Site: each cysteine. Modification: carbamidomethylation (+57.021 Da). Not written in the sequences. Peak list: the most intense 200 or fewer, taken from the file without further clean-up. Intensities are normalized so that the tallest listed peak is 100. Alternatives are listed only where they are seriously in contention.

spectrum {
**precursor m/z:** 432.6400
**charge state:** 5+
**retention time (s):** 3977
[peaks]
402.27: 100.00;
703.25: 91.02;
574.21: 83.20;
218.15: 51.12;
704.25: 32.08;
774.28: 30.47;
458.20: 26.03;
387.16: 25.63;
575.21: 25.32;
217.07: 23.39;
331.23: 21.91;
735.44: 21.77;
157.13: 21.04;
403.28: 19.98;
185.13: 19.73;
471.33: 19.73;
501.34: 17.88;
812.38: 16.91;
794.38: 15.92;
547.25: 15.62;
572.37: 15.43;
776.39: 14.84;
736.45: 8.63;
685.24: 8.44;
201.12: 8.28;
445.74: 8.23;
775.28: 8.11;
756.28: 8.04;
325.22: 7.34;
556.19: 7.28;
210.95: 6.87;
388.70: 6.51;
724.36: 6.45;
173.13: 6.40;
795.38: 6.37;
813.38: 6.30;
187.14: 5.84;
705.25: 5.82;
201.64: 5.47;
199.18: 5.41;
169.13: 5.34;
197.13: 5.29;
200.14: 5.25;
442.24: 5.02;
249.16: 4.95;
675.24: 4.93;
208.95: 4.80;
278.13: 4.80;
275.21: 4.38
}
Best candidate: RDDAPVGTLAIDSIYTPVKK
Estimated confidence: 0.90
Modifications: none; Molecular formula: C96H159N25O31; Theoretical neutral mass: 2158.1634 Da; Precursor error: +0.1 ppm; Source protein: DNA-directed RNA polymerase subunit alpha (rpoA, Q8DS36); Taxon: Streptococcus mutans; Precursor neutral mass: 2158.164 Da
Fragment ions:
y2 275.21
y4 471.33
y5 572.37
y6 735.44
b3 387.16
b4 458.20
b5^2 278.13
b8 812.38
b8-H2O 794.38
y6+i 736.45
b8-H2O+i 795.38
b8+i 813.38

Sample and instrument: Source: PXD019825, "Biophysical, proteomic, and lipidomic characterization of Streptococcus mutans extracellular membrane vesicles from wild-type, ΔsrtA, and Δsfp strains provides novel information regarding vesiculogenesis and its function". The biological material was derived from Streptococcus mutans serotype C. Experimental condition: material: cytoplasmic membrane; medium: Terleckyj defined medium; genotype: srtA deletion. The enzyme used for digestion was trypsin. Mass spectrometer used: Q Exactive HF.